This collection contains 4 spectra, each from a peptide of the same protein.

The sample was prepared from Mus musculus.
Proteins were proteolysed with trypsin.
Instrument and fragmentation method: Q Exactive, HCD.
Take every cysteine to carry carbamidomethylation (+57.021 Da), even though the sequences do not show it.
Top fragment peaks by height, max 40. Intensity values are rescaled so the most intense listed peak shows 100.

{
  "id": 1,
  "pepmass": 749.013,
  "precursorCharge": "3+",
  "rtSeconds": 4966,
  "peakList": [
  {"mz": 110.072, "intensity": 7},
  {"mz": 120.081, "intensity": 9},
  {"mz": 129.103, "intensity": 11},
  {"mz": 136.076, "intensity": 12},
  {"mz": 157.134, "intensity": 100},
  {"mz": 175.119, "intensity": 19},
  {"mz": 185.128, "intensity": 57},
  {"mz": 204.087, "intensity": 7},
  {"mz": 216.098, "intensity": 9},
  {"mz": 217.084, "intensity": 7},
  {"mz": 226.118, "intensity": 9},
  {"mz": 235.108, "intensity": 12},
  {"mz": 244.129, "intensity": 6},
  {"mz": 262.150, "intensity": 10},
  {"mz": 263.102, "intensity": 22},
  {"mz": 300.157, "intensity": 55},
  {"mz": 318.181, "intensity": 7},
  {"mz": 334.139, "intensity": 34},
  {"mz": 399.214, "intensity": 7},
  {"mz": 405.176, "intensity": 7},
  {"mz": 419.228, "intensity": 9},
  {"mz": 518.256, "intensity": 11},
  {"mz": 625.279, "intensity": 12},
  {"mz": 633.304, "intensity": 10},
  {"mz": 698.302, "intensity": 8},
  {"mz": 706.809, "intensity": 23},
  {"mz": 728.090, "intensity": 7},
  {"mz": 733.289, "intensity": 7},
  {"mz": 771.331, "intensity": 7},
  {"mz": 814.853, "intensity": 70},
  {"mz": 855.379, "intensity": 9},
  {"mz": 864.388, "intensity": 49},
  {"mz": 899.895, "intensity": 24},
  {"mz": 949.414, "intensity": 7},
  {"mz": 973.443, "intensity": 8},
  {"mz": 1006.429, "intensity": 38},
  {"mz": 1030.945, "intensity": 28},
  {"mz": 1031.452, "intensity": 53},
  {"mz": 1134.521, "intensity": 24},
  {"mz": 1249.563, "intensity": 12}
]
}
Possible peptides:
- ALDFAVSEYN[Deamidated]KGSNDAYHSR, 99%
Explained peaks:
Imm-H: 110.072
Imm-F: 120.081
Imm-Y: 136.076
a2: 157.134
y1: 175.119
b2: 185.128
int. AY: 235.108
int. N[Deamidated]K: 244.129
y2: 262.150
int. DF: 263.102
b3: 300.157
int. FAV: 318.181
int. DFA: 334.139
y3: 399.214
b5: 518.256
y11++: 625.279
y5: 633.304
y12-NH3++: 698.302
y12++: 706.809
y13++: 771.331
y14++: 814.853
y15-H2O++: 855.379
y15++: 864.388
y16++: 899.895
y8: 949.414
y17++: 973.443
y9: 1006.429
y18++: 1030.945
y18++ isotope: 1031.452
y10: 1134.521
y11: 1249.563

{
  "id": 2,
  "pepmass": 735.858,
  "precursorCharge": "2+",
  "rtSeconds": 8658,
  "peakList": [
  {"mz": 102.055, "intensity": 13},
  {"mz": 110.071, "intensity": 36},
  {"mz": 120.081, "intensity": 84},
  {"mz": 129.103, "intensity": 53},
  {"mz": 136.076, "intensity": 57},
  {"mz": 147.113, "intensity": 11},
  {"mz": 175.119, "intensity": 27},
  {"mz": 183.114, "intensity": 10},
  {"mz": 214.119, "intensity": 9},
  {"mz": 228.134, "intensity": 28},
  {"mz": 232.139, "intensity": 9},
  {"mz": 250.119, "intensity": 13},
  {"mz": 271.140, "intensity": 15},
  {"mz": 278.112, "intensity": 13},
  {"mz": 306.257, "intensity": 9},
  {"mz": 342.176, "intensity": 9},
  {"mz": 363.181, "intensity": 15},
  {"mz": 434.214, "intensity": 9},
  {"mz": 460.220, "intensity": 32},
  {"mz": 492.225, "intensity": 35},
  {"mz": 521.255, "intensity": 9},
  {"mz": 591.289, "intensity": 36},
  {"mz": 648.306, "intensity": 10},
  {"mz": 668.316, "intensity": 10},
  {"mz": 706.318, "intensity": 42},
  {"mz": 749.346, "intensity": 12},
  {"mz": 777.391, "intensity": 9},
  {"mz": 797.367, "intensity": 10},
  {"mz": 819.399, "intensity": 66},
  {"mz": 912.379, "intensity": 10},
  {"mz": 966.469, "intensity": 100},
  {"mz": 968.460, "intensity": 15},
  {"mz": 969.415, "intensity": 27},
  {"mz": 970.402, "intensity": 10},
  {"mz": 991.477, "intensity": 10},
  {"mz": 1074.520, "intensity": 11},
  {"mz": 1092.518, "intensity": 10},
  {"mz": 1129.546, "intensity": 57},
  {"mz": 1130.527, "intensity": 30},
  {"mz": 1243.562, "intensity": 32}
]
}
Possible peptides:
- AGVNYFLDVEMGR, 99%
Explained peaks:
Imm-E: 102.055
Imm-F: 120.081
Imm-Y: 136.076
y1: 175.119
int. VN: 214.119
b3: 228.134
y2: 232.139
int. NY-CO: 250.119
int. GVN: 271.140
int. NY: 278.112
b4: 342.176
y3: 363.181
y4: 492.225
y5: 591.289
y6: 706.318
y7: 819.399
y8: 966.469
y9: 1129.546
y10: 1243.562

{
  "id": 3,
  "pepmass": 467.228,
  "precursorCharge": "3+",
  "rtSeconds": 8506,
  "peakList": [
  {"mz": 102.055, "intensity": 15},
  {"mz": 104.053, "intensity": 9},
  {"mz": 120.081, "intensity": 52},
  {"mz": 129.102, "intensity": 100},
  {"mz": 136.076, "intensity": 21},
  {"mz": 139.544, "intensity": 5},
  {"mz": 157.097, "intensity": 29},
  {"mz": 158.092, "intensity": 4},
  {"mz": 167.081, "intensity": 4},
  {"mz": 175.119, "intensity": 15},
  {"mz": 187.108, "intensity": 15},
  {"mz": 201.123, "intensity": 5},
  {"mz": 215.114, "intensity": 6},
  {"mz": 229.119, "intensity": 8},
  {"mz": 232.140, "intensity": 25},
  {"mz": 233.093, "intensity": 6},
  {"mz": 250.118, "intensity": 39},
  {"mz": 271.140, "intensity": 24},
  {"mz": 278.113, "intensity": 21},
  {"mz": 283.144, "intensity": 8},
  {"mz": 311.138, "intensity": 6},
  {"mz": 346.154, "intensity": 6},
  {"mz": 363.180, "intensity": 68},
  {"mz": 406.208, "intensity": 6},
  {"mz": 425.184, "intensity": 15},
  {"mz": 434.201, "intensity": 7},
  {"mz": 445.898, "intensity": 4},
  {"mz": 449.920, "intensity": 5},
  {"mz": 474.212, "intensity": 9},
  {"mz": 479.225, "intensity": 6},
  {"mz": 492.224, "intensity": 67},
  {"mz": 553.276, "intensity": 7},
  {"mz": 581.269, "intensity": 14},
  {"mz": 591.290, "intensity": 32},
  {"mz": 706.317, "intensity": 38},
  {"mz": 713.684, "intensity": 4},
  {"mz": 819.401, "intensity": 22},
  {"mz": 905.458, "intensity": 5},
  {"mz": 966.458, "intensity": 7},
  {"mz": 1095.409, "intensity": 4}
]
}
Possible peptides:
- GVNYFLDVEMGR, 99%
Explained peaks:
Imm-E: 102.055
Imm-M: 104.053
Imm-F: 120.081
a2: 129.102
Imm-Y: 136.076
b2: 157.097
y1-NH3: 158.092
y1: 175.119
int. LD-CO: 201.123
y2-NH3: 215.114
int. LD: 229.119
y2: 232.140
int. NY-CO: 250.118
b3: 271.140
int. NY: 278.113
int. YF-CO: 283.144
int. YF: 311.138
y3-NH3: 346.154
y3: 363.180
a4: 406.208
int. NYF: 425.184
b4: 434.201
y4-H2O: 474.212
y4: 492.224
a5: 553.276
b5: 581.269
y5: 591.290
y6: 706.317
y7: 819.401

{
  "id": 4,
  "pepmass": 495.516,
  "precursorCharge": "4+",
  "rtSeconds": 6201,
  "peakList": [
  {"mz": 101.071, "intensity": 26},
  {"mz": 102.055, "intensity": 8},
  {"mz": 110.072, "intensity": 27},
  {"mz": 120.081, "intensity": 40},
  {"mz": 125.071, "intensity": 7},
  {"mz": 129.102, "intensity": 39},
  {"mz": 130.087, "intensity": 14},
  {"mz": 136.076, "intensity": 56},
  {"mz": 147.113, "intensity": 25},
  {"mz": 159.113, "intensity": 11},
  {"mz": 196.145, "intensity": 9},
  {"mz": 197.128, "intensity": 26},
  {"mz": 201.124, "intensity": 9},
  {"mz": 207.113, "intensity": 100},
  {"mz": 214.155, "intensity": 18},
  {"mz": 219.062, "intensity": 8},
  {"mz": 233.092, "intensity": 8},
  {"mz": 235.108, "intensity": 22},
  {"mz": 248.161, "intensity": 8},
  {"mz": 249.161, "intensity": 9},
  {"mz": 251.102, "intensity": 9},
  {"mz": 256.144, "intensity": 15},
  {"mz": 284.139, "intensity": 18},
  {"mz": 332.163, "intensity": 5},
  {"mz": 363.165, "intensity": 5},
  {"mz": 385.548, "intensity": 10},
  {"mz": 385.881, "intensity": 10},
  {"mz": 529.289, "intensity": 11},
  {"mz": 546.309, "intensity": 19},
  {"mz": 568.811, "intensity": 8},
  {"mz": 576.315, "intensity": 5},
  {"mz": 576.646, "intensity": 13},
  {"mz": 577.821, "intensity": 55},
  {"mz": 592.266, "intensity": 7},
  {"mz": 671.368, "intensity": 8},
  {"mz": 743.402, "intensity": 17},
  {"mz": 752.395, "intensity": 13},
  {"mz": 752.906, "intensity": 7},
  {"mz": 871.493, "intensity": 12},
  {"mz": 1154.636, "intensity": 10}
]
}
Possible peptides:
- SFQIYSVPWKGTHSLTK, 99%
Explained peaks:
Imm-Q: 101.071
Imm-H: 110.072
Imm-F: 120.081
y1-H2O: 129.102
y1-NH3: 130.087
Imm-Y: 136.076
y1: 147.113
int. VP: 197.128
int. SL: 201.124
a2: 207.113
int. YS-H2O: 233.092
b2: 235.108
y2: 248.161
int. YS: 251.102
int. PW-CO: 256.144
int. PW: 284.139
b3: 363.165
y10+++: 385.548
y10+++ isotope: 385.881
y9++: 529.289
y10-H2O++: 568.811
y10++: 577.821
y7: 743.402
y13++: 752.395
y8: 871.493
y10: 1154.636

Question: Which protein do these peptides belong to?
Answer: Cystatin-C (Cst3, P21460).

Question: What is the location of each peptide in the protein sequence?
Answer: ALDFAVSEYNKGSNDAYHSR (46-65), AGVNYFLDVEMGR (78-90), GVNYFLDVEMGR (79-90), SFQIYSVPWKGTHSLTK (118-134).

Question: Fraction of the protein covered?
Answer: Residue count: 50 covered of 140 total (36%).